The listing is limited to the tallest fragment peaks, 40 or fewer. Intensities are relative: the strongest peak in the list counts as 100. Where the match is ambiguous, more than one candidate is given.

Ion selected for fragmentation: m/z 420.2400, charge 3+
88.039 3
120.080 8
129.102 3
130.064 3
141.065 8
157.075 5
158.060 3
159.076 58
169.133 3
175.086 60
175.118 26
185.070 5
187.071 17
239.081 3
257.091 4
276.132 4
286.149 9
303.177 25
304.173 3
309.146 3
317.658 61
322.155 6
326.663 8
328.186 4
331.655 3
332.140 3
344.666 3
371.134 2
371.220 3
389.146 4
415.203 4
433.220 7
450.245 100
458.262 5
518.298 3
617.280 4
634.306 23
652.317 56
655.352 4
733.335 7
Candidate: FPVFIHSQKR, 90%
Modifications: none | Chemical formula: C60H91N17O13 | Explained intensity: 9% | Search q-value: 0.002 | Neutral mass: 1257.698 Da | Residues the ladder does not order: F1-V3, F4-I5, S7-K9
Identified fragments:
m/z 175.118: y1 +R
m/z 518.298: y4 +SQK
m/z 655.352: y5 +H
m/z 328.186: y5++
m/z 458.262: y7++ +FI
m/z 120.080: immonium F

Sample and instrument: The protease used was trypsin. MS/MS fragmentation: HCD.